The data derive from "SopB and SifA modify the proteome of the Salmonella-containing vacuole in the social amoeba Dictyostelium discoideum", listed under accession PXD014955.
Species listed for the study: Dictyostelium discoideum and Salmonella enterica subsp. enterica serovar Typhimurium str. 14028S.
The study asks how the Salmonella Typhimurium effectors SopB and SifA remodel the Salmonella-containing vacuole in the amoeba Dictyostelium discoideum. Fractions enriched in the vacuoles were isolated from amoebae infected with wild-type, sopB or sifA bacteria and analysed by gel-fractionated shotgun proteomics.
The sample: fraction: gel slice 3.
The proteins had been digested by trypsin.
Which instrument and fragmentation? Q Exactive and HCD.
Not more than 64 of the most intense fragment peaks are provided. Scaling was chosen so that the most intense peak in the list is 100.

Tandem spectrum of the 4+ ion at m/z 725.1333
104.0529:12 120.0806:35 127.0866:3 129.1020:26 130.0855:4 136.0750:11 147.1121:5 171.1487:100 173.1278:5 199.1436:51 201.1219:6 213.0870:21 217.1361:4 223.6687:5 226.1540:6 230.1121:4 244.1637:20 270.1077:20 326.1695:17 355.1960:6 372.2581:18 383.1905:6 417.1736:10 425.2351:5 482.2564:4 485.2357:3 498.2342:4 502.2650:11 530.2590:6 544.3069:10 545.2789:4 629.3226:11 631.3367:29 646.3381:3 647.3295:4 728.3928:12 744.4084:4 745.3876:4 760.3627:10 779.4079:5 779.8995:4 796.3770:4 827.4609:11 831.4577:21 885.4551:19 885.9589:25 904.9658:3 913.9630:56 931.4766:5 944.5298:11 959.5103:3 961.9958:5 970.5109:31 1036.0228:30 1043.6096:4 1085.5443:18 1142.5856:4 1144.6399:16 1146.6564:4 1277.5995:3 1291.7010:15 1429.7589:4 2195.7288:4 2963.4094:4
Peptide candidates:
* VVFGPDLVMLGPDEHFTVLSLSGDKPK - 0.99
Precursor error: -0.1 ppm; Explained intensity: 84%; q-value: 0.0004; Organism: Dictyostelium discoideum; Precursor neutral mass: 2896.504 Da; Order not shown by the fragments: F3-L7, P12-D13, E14-H15, G23-D24
Assignments: 104.0529 is imm M; 120.0806 is imm F; 129.1020 is y1-H2O; 130.0855 is y1-NH3; 147.1121 is y1; 171.1487 is a2; 173.1278 is int(TV-CO); 199.1436 is b2; 201.1219 is int(TV); 213.0870 is int(PD); 226.1540 is y2-H2O; 244.1637 is y2; 270.1077 is int(GPD); 326.1695 is int(PDL); 372.2581 is y3; 383.1905 is int(GPDL); 417.1736 is int(FGPD); 425.2351 is int(PDLV); 544.3069 is y5; 631.3367 is y6; 647.3295 is y18(3+); 728.3928 is b7; 744.4084 is y7; 779.4079 is y14(2+); 827.4609 is b8; 831.4577 is y8; 885.4551 is y16(2+); 885.9589 is y16(2+) M+1; 904.9658 is y17-H2O(2+); 913.9630 is y17(2+); 944.5298 is y9; 961.9958 is y18-NH3(2+); 970.5109 is y18(2+); 1036.0228 is y19(2+); 1043.6096 is y10; 1085.5443 is y20(2+); 1144.6399 is y11; 1291.7010 is y12